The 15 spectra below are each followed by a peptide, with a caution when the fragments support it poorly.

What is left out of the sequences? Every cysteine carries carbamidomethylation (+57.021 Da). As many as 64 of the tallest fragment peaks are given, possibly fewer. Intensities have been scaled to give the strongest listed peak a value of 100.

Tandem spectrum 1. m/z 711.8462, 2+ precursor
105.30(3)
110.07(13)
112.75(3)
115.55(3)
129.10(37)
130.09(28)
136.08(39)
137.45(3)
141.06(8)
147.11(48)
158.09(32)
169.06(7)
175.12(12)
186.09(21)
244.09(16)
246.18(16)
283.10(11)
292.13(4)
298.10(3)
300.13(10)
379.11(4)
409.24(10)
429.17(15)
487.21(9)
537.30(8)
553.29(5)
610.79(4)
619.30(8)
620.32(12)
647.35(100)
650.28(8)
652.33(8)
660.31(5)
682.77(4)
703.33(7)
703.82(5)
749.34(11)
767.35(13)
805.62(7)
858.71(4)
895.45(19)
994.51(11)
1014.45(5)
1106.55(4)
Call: NANEVKDDGSFVK (confident)
Intensity explained: 55%
Fragment matches: 129.10 is y1-H2O | 130.09 is y1-NH3 | 147.11 is y1 | 158.09 is a2 | 169.06 is b2-NH3 | 186.09 is b2 | 244.09 is NE internal | 246.18 is y2 | 283.10 is b3-NH3 | 300.13 is b3 | 429.17 is b4 | 537.30 is y5 | 610.79 is y11-NH3++ | 619.30 is y11++ | 652.33 is y6 | 703.33 is prec-NH3++ | 749.34 is y7-H2O | 767.35 is y7 | 895.45 is y8 | 994.51 is y9

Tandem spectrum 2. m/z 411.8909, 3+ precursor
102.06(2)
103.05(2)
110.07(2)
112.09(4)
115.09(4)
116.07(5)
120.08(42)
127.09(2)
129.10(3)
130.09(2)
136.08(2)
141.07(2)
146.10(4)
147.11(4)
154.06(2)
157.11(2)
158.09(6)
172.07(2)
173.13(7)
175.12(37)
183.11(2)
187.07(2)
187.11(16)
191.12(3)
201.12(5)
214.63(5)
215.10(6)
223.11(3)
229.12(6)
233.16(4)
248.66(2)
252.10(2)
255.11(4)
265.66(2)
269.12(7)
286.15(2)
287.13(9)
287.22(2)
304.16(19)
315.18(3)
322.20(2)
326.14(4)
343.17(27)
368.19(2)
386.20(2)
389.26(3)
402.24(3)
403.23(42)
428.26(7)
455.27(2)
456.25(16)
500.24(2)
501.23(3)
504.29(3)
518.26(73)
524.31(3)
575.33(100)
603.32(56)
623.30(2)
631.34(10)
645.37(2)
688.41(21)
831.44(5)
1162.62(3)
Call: ADRLFIDVER (confident)
Intensity explained: 81%
Fragment matches: 102.06 is imm(E) | 112.09 is imm(R-NH3) | 120.08 is imm(F) | 157.11 is y1-H2O | 158.09 is y1-NH3 | 175.12 is y1 | 187.07 is b2 | 187.11 is DV-CO internal | 201.12 is ID-CO internal | 215.10 is DV internal | 229.12 is ID internal | 286.15 is y2-H2O | 287.13 is y2-NH3 | 304.16 is y2 | 315.18 is a3 | 326.14 is b3-NH3 | 343.17 is b3 | 386.20 is y3-NH3 | 403.23 is y3 | 428.26 is a4 | 456.25 is b4 | 500.24 is y4-H2O | 501.23 is y4-NH3 | 518.26 is y4 | 575.33 is a5 | 603.32 is b5 | 631.34 is y5 | 831.44 is b7 | 1162.62 is y9

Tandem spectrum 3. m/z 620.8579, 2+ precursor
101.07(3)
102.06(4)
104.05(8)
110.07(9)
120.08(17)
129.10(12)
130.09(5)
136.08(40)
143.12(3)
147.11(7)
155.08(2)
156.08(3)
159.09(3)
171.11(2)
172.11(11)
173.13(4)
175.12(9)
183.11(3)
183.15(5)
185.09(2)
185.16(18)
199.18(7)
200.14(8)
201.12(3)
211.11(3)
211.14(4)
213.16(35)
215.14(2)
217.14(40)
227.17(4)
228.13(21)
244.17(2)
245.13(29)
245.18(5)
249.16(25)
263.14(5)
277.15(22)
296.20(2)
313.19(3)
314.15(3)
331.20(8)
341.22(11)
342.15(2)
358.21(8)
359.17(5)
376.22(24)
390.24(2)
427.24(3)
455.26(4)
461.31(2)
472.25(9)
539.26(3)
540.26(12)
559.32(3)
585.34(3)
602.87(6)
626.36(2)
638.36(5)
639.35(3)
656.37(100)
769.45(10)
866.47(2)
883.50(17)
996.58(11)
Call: MLLNIPSPLSR (confident)
Intensity explained: 55%
Fragment matches: 104.05 is imm(M) | 173.13 is LS-CO internal | 175.12 is y1 | 183.11 is LS-H2O internal | 183.15 is IP-CO internal | 185.09 is PS internal | 199.18 is LL-CO internal | 200.14 is LN-CO internal | 201.12 is LS internal | 211.14 is IP internal | 217.14 is a2 | 227.17 is LL internal | 228.13 is LN internal | 245.13 is b2 | 341.22 is LLN internal | 358.21 is b3 | 376.22 is y7-H2O++ | 455.26 is y4-NH3 | 472.25 is b4 | 559.32 is y5 | 585.34 is b5 | 638.36 is y6-H2O | 656.37 is y6 | 769.45 is y7 | 866.47 is b8 | 883.50 is y8 | 996.58 is y9

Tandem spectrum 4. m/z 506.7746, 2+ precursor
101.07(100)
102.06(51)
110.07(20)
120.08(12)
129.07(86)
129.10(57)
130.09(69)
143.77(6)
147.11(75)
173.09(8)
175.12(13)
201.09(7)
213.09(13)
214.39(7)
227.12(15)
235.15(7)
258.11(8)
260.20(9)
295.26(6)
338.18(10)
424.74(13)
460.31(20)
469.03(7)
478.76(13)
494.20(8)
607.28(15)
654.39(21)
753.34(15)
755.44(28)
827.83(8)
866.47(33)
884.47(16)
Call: GAETGHSLLK (confident)
Intensity explained: 82%
Fragment matches: 101.07 is a2 | 102.06 is imm(E) | 110.07 is imm(H) | 129.07 is b2 | 129.10 is y1-H2O | 130.09 is y1-NH3 | 147.11 is y1 | 173.09 is AE-CO internal | 201.09 is AE internal | 258.11 is b3 | 260.20 is y2 | 338.18 is HSL internal | 460.31 is y4 | 654.39 is y6 | 753.34 is b8 | 755.44 is y7 | 866.47 is y8-H2O | 884.47 is y8

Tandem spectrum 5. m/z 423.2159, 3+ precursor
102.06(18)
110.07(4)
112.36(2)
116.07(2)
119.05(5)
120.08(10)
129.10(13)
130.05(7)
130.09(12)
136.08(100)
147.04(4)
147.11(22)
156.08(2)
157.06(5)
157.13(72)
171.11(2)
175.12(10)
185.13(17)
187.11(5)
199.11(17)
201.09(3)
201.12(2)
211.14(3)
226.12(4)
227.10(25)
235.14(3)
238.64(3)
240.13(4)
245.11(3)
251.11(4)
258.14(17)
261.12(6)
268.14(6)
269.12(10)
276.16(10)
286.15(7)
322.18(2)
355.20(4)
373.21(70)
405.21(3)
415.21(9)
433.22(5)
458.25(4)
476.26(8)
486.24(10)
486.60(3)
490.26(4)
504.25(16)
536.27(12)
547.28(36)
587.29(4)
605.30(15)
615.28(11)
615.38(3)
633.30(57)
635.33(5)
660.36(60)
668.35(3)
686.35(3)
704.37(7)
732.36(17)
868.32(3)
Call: ERFGEIYPEK (confident)
Intensity explained: 50%
Fragment matches: 102.06 is a1 | 120.08 is imm(F) | 129.10 is y1-H2O | 130.09 is y1-NH3 | 136.08 is imm(Y) | 147.11 is y1 | 187.11 is y3++ | 199.11 is PE-CO internal | 227.10 is PE internal | 258.14 is y2-H2O | 261.12 is YP internal | 268.14 is b2-H2O | 269.12 is b2-NH3 | 276.16 is y2 | 286.15 is b2 | 355.20 is y3-H2O | 373.21 is y3 | 415.21 is b3-H2O | 433.22 is b3 | 536.27 is y4 | 704.37 is a6 | 732.36 is b6

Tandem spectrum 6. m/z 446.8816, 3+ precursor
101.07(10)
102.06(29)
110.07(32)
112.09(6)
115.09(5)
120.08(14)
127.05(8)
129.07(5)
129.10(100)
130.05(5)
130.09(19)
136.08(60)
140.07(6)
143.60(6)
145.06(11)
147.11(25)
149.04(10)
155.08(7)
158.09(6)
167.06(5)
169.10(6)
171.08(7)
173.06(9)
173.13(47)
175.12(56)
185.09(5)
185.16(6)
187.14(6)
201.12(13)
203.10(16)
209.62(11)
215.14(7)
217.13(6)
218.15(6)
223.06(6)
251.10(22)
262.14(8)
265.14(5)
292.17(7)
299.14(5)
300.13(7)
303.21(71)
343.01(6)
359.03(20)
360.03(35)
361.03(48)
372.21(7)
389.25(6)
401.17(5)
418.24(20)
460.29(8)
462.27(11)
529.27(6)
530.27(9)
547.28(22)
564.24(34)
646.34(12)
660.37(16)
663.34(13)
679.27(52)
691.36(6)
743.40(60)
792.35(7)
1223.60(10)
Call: DYREDLEDKR (confident)
Intensity explained: 40%
Fragment matches: 102.06 is imm(E) | 112.09 is imm(R-NH3) | 136.08 is imm(Y) | 143.60 is y2-NH3++ | 158.09 is y1-NH3 | 175.12 is y1 | 209.62 is y3++ | 251.10 is a2 | 265.14 is y4-H2O++ | 303.21 is y2 | 401.17 is RED internal | 418.24 is y3 | 529.27 is y4-H2O | 547.28 is y4 | 564.24 is b4 | 660.37 is y5 | 679.27 is b5 | 792.35 is b6 | 1223.60 is y9

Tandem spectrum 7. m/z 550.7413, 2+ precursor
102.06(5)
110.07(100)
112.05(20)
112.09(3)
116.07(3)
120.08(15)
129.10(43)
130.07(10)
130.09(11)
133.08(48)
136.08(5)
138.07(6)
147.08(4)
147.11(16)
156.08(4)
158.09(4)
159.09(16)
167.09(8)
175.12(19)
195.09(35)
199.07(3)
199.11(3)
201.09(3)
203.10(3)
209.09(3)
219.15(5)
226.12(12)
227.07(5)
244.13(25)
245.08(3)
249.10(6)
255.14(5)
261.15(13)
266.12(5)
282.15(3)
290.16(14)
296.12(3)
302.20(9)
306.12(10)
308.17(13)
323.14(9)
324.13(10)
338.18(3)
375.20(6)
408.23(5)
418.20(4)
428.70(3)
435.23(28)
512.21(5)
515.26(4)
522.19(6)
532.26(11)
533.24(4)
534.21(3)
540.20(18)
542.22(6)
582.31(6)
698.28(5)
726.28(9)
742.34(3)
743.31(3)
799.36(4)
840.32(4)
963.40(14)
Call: HGESEWNNK (confident)
Intensity explained: 53%
Fragment matches: 102.06 is imm(E) | 110.07 is imm(H) | 129.10 is y1-H2O | 130.09 is y1-NH3 | 147.11 is y1 | 159.09 is imm(W) | 167.09 is a2 | 195.09 is b2 | 244.13 is y2-NH3 | 261.15 is y2 | 306.12 is b3-H2O | 324.13 is b3 | 375.20 is y3 | 512.21 is a5 | 522.19 is b5-H2O | 540.20 is b5 | 542.22 is prec-NH3++ | 698.28 is a6 | 726.28 is b6 | 840.32 is b7 | 963.40 is y8

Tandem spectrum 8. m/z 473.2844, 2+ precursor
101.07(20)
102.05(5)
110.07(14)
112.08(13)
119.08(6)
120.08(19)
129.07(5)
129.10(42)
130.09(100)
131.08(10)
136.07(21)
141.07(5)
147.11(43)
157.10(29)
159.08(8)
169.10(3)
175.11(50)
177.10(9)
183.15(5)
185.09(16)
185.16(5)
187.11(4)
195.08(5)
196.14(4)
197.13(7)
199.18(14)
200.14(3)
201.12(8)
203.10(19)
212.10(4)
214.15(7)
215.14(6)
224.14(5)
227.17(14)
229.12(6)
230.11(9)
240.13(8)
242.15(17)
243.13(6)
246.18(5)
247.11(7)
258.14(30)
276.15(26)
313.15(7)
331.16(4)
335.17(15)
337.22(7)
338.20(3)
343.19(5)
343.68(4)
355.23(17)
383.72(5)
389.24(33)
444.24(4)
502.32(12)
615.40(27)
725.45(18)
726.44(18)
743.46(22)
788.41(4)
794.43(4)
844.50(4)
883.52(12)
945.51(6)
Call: TTQIIIEK (confident)
Intensity explained: 69%
Fragment matches: 101.07 is imm(Q) | 102.05 is imm(E) | 129.10 is y1-H2O | 130.09 is y1-NH3 | 147.11 is y1 | 175.11 is a2 | 185.09 is b2-H2O | 199.18 is II-CO internal | 203.10 is b2 | 212.10 is TQ-H2O internal | 214.15 is QI-CO internal | 215.14 is IE-CO internal | 227.17 is II internal | 230.11 is TQ internal | 242.15 is QI internal | 243.13 is IE internal | 258.14 is y2-H2O | 276.15 is y2 | 313.15 is b3-H2O | 331.16 is b3 | 343.19 is TQI internal | 355.23 is QII internal | 389.24 is y3 | 444.24 is b4 | 502.32 is y4 | 615.40 is y5 | 725.45 is y6-H2O | 726.44 is y6-NH3 | 743.46 is y6 | 844.50 is y7

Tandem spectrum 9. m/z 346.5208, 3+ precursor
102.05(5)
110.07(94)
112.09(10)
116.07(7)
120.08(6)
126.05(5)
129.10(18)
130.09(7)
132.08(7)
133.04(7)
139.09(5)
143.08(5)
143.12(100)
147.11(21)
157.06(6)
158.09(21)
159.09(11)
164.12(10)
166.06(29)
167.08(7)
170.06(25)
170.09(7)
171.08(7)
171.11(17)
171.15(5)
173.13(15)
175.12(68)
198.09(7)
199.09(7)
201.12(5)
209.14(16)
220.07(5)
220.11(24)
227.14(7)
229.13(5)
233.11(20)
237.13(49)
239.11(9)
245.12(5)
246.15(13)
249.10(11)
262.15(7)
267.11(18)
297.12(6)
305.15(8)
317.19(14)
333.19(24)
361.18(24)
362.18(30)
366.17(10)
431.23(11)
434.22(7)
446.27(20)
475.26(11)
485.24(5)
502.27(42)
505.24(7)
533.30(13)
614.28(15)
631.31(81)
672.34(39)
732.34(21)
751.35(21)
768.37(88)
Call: AVVHEANAAR (confident)
Intensity explained: 62%
Fragment matches: 102.05 is imm(E) | 110.07 is imm(H) | 112.09 is imm(R-NH3) | 143.08 is AA internal | 143.12 is a2 | 158.09 is y1-NH3 | 171.11 is b2 | 175.12 is y1 | 209.14 is VH-CO internal | 229.13 is y2-NH3 | 237.13 is VH internal | 239.11 is HE-CO internal | 246.15 is y2 | 249.10 is HE-H2O internal | 267.11 is HE internal | 317.19 is y3 | 361.18 is b7++ | 366.17 is VHE internal | 431.23 is y4 | 434.22 is y8++ | 485.24 is y5-NH3 | 502.27 is y5 | 614.28 is y6-NH3 | 631.31 is y6 | 751.35 is y7-NH3 | 768.37 is y7

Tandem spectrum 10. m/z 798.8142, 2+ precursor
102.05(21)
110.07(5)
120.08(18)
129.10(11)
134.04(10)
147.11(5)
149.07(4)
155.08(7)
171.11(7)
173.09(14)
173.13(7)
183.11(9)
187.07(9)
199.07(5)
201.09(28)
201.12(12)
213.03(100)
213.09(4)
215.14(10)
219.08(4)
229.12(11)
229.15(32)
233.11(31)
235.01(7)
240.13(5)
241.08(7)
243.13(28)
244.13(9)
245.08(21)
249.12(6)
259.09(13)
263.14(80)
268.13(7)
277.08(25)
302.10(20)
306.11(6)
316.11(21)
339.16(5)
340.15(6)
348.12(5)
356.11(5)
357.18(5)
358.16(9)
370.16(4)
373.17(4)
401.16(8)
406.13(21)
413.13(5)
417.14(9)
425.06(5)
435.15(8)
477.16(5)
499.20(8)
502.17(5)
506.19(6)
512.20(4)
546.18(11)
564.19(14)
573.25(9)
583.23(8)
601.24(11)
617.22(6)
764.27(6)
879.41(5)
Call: AEDEGVAESAM[Oxidation]EEVD (probable)
Intensity explained: 19%
Fragment matches: 102.05 is imm(E) | 134.04 is y1 | 173.09 is a2 | 201.09 is b2 | 233.11 is y2 | 316.11 is b3 | 502.17 is b5 | 573.25 is a6 | 583.23 is b6-H2O | 601.24 is b6

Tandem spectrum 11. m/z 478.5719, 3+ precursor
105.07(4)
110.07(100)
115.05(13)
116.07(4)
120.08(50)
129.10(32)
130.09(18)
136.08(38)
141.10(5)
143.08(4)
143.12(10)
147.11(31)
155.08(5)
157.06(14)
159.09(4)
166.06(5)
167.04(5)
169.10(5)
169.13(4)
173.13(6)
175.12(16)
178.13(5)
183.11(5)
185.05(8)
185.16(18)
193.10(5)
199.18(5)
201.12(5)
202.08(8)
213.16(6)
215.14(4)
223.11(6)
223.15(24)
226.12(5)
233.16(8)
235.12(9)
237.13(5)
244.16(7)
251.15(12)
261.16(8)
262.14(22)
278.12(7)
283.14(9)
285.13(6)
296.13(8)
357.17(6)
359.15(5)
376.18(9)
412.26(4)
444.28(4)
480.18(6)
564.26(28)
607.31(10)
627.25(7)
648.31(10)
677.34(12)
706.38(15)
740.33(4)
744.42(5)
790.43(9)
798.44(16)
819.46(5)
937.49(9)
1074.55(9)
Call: SNSAHFLLSTNDK (confident)
Intensity explained: 56%
Fragment matches: 110.07 is imm(H) | 120.08 is imm(F) | 129.10 is y1-H2O | 130.09 is y1-NH3 | 147.11 is y1 | 173.13 is LS-CO internal | 183.11 is LS-H2O internal | 185.05 is b2-NH3 | 201.12 is LS internal | 202.08 is b2 | 233.16 is FL-CO internal | 261.16 is FL internal | 262.14 is y2 | 278.12 is SAH-H2O internal | 285.13 is HF internal | 296.13 is SAH internal | 359.15 is y3-NH3 | 376.18 is y3 | 480.18 is b5-NH3 | 564.26 is y5 | 627.25 is b6-NH3 | 677.34 is y6 | 740.33 is b7-NH3 | 790.43 is y7 | 937.49 is y8 | 1074.55 is y9

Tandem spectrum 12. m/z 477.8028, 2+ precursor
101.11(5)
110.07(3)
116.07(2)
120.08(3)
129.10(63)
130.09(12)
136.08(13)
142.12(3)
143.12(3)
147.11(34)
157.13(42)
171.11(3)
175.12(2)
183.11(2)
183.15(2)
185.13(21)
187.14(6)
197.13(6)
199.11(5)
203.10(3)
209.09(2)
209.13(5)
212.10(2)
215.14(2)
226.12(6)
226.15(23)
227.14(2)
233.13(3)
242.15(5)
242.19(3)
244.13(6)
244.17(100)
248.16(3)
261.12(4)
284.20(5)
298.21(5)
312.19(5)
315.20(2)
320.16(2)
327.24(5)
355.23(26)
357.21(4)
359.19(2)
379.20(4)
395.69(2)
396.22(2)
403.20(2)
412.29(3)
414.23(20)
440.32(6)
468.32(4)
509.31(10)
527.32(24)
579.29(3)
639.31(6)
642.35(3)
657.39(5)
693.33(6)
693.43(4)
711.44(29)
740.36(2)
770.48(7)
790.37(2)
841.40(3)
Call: AILGIKDPK (confident)
Intensity explained: 73%
Fragment matches: 101.11 is imm(K) | 129.10 is y1-H2O | 130.09 is y1-NH3 | 143.12 is LG-CO internal | 147.11 is y1 | 157.13 is a2 | 171.11 is LG internal | 185.13 is b2 | 226.15 is y2-H2O | 227.14 is y2-NH3 | 242.19 is IK internal | 244.17 is y2 | 284.20 is ILG internal | 298.21 is b3 | 327.24 is a4 | 355.23 is b4 | 357.21 is IKD internal | 359.19 is y3 | 412.29 is LGIK internal | 414.23 is GIKD internal | 440.32 is a5 | 468.32 is b5 | 657.39 is y6 | 693.43 is b7-H2O | 711.44 is b7 | 770.48 is y7

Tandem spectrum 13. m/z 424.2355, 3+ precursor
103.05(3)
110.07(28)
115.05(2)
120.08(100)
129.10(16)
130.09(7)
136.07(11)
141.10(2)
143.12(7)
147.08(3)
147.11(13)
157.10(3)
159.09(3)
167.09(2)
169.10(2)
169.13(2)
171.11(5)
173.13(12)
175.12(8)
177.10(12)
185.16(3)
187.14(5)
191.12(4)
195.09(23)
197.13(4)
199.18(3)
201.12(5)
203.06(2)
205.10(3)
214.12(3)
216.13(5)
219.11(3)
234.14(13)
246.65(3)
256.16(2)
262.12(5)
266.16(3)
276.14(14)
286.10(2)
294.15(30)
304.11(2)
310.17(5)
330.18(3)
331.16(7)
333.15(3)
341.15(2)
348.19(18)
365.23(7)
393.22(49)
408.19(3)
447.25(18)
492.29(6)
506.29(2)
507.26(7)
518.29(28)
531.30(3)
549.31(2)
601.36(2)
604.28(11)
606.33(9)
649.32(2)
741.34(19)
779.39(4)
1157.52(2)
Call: HGVVVGGFAVNSK (confident)
Intensity explained: 78%
Fragment matches: 110.07 is imm(H) | 115.05 is GG internal | 120.08 is imm(F) | 129.10 is y1-H2O | 130.09 is y1-NH3 | 143.12 is AV-CO internal | 147.11 is y1 | 157.10 is GV internal | 167.09 is a2 | 171.11 is AV internal | 177.10 is GF-CO internal | 191.12 is FA-CO internal | 195.09 is b2 | 205.10 is GF internal | 214.12 is VN internal | 216.13 is y2-H2O | 219.11 is FA internal | 234.14 is y2 | 246.65 is b5++ | 256.16 is GVV internal | 262.12 is GGF internal | 266.16 is a3 | 276.14 is b3-H2O | 294.15 is b3 | 330.18 is y3-H2O | 331.16 is y3-NH3 | 333.15 is GGFA internal | 348.19 is y3 | 365.23 is a4 | 393.22 is b4 | 447.25 is y4 | 492.29 is b5 | 518.29 is y5 | 531.30 is b6-H2O | 549.31 is b6 | 606.33 is b7 | 779.39 is y8

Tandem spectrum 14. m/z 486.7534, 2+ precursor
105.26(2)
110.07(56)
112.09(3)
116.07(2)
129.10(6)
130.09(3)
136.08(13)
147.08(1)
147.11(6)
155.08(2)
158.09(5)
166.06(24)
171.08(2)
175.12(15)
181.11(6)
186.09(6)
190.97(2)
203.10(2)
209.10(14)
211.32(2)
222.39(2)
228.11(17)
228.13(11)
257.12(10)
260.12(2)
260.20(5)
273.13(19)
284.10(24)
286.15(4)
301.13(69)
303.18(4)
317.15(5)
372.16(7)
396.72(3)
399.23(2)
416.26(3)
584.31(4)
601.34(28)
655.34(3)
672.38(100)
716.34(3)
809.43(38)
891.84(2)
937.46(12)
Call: YHAM[Oxidation]PPLK (confident)
Intensity explained: 69%
Fragment matches: 110.07 is imm(H) | 129.10 is y1-H2O | 130.09 is y1-NH3 | 136.08 is imm(Y) | 147.11 is y1 | 181.11 is HA-CO internal | 209.10 is HA internal | 260.20 is y2 | 273.13 is a2 | 301.13 is b2 | 372.16 is b3 | 584.31 is y5-NH3 | 601.34 is y5 | 655.34 is y6-NH3 | 672.38 is y6 | 809.43 is y7

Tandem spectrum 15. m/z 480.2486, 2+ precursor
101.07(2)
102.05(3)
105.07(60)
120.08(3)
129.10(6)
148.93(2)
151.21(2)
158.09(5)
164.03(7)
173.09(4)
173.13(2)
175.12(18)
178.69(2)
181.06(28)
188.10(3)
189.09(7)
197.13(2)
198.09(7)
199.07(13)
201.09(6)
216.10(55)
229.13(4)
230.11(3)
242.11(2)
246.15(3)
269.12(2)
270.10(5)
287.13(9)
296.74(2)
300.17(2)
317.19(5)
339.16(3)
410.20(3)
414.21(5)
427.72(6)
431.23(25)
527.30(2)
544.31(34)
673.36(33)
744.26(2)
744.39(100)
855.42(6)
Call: TNAQLEQR (possible)
Fragment matches: 101.07 is imm(Q) | 102.05 is imm(E) | 158.09 is y1-NH3 | 175.12 is y1 | 188.10 is a2 | 198.09 is b2-H2O | 199.07 is b2-NH3 | 216.10 is b2 | 269.12 is b3-H2O | 270.10 is b3-NH3 | 287.13 is b3 | 414.21 is y3-H2O | 673.36 is y5 | 744.39 is y6

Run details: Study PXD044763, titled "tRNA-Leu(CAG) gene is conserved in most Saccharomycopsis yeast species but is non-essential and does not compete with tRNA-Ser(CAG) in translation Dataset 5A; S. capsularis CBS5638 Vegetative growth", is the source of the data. Sampled organism(s): Saccharomycopsis capsularis. Proteolysis: trypsin. Data were collected on Q Exactive. Fragments with a clear isotope pattern were recalculated as singly charged ions.